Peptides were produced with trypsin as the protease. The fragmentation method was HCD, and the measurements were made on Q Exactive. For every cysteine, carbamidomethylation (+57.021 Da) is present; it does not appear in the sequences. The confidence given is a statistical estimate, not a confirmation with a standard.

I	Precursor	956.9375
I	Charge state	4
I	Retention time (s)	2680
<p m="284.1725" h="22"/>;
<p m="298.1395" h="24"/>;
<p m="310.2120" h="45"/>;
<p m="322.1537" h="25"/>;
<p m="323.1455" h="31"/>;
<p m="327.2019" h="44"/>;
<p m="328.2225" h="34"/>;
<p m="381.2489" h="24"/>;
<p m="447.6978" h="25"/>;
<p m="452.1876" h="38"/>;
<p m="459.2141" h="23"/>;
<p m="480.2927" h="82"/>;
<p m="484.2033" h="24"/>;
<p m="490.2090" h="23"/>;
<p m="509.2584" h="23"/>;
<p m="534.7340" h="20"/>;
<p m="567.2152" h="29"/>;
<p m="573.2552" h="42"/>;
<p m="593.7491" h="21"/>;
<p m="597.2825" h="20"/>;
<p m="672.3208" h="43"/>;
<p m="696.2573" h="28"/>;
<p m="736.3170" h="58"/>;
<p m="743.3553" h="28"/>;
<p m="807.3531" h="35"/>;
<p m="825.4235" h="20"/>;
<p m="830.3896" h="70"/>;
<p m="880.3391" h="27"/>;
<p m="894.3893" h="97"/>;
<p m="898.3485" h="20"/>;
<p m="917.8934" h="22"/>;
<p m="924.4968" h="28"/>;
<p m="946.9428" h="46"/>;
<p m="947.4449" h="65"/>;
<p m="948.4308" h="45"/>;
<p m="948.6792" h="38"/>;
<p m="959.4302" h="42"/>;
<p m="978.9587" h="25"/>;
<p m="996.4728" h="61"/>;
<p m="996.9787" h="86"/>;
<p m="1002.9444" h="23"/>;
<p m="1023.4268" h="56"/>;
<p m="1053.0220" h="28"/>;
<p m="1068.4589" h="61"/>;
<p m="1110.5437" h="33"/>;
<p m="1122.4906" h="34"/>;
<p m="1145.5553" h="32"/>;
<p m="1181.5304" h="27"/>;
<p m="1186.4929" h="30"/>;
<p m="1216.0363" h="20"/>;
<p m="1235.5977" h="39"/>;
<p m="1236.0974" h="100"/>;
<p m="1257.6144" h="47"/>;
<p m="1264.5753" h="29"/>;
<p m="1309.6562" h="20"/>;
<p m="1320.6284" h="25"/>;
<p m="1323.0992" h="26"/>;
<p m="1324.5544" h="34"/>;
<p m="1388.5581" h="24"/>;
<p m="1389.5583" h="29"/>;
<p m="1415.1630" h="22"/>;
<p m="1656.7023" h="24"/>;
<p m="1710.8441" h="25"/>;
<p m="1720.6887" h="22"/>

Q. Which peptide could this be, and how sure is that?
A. GHGAEDETTVALTIASHMAVLGGAFSDYESAYNHM(+15.99)R (confident, 99%)

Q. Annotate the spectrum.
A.
894.3893	y7
996.9787	b20 2+ iso1
830.3896	y7-CH4SO
947.4449	b19 2+ iso1
996.4728	b20 2+
1068.4589	b11
736.3170	y5
1023.4268	y8
946.9428	b19 2+
310.2120	LTI-H2O internal
327.2019	VLGG internal
672.3208	y5-CH4SO
573.2552	y4
959.4302	y8-CH4SO
452.1876	b5
807.3531	y6
328.2225	LTI internal
1122.4906	y9-CH4SO
1324.5544	y11-CH4SO
1145.5553	b24 2+
323.1455	b4
1186.4929	y9
1389.5583	y11 iso1
1264.5753	b13-H2O
567.2152	b6
1053.0220	b21 2+
743.3553	y6-CH4SO
696.2573	b7
880.3391	b9-H2O
1181.5304	b12
447.6978	y7 2+
322.1537	y2
1388.5581	y11
1656.7023	y15-CH4SO
459.2141	y3
490.2090	b10-H2O 2+
509.2584	y4-CH4SO
1720.6887	y15
593.7491	y9 2+
534.7340	b11 2+
898.3485	b9

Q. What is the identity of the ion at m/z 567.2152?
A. m/z 567.2152 is b6: the first 6 residues (GHGAED), charge 1+.

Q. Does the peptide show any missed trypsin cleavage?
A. Zero.

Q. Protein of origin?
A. Pyrimidine-nucleoside phosphorylase (Cthe_0678, A3DD84, Acetivibrio thermocellus), residues 262 to 297.